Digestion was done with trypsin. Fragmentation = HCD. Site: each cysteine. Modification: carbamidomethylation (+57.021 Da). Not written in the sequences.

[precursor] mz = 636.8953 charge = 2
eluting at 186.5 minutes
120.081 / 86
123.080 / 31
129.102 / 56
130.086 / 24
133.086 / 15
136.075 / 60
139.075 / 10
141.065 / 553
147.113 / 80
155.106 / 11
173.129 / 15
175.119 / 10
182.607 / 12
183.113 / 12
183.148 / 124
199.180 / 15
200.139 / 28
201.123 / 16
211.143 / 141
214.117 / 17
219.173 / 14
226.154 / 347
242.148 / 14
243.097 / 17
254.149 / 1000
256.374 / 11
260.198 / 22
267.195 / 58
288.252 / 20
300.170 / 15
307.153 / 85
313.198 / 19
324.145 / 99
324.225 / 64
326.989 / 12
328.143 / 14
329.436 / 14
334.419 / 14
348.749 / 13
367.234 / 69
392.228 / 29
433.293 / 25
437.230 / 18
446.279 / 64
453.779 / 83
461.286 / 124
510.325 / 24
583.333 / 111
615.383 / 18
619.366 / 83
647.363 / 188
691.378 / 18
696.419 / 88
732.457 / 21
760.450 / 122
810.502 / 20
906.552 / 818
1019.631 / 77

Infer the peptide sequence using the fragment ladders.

The precursor is at m/z 636.8953, its charge is 2+, and its neutral mass is 1271.776 Da.

For the y series, read from the C-terminus and start from water plus a proton (19.018):
y1 147.113: +128.095 = K
y2 260.198: +113.085 = L/I
y3 446.279: +186.081 = W
y4 583.333: +137.054 = H
y5 696.419: +113.086 = L/I
y7 906.552: +210.133 = possibly L/I + P (order not shown)
y8 1019.631: +113.079 = L/I
From the last y ion to the intact peptide (MH+): 253.15 = possibly P + R (order not shown)

b ions read from the N-terminal end; the starting point is a proton (1.007):
b1 141.065: +140.058 = P with the terminal +43.01
b2 254.149: +113.084 = L/I
b3 367.234: +113.085 = L/I

From these steps alone: (carb)-PLL[210.133]LHWLK. Leu and Ile weigh the same, so both are written L.

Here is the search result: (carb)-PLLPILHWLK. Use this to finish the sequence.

Gap 210.133 -> PI (210.137)
Total: 1271.775 Da calculated, 1271.776 Da from the precursor.

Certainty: high, 99%
Peak annotations: 129.102 = y1-18, 130.086 = y1-17, 141.065 = b1, 147.113 = y1, 183.148 = internal LP-28, 211.143 = internal LP, 226.154 = a2, 254.149 = b2, 260.198 = y2, 300.170 = internal WL, 324.145 = internal HW, 324.225 = internal LLP, 367.234 = b3, 437.230 = internal LHW, 446.279 = y3, 453.779 = y7^2+, 461.286 = internal PILH, 510.325 = y8^2+, 583.333 = y4, 647.363 = internal PILHW, 696.419 = y5, 760.450 = internal PILHWL, 906.552 = y7, 1019.631 = y8